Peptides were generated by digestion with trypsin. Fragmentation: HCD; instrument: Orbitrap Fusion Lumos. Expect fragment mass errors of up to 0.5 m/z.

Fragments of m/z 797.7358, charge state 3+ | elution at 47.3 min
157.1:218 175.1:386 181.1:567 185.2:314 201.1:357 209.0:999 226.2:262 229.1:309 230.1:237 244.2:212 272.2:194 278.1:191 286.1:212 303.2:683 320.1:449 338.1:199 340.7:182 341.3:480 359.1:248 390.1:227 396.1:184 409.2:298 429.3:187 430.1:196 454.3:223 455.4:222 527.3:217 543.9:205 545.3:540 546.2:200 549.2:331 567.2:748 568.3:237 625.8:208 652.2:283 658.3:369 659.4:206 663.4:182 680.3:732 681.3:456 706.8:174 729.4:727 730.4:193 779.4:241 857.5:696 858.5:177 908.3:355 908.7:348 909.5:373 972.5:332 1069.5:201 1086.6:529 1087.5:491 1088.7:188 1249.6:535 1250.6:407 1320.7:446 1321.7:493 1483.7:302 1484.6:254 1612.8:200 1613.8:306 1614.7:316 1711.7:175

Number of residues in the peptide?
The peptide is 21 residues long.

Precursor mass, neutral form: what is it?
2390.186 Da, where the mass equals 3 times (m/z − 1.00728).

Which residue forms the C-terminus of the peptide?
It is arginine (R).

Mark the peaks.
- y1 +R, 175.1
- y2 +Q, 303.2
- y4 +LE, 545.3
- y5 +I, 658.3
- y6 +A, 729.4
- y7 +K, 857.5
- y7 2+, 429.3
- y8 +D, 972.5
- y9 +N, 1086.6
- y9 2+, 543.9
- y10 +Y, 1249.6
- y10 2+, 625.8
- y11 +A, 1320.7
- y12 +Y, 1483.7
- y13 +E, 1612.8
- y14 +V, 1711.7
- b2 +HA, 209.0
- b3 +E, 338.1
- b4 +A, 409.2
- b6 +SA, 567.2
- b7 +I, 680.3
- b7 2+, 340.7
- b8 +V, 779.4
- b8 2+, 390.1
- b9 +E, 908.3
- y1-H2O, 157.1
- y2-NH3, 286.1
- y9-NH3, 1069.5
- b3-H2O, 320.1
- b6-H2O, 549.2
- a2, 181.1
- y4-H2O or b10-H2O 2+, 527.3
- y4 isotope, 546.2
- b6 isotope, 568.3
- y5 isotope, 659.4
- y6 isotope, 730.4
- y7 isotope, 858.5
- y10 isotope, 1250.6
- y12 isotope, 1484.6

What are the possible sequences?
#1 HAEASAIVEYAYNDKAILEQR (99%)

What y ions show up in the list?
y1, y2, y4, y5, y6, y7, y8, y9, y10, y11, y12, y13 and y14.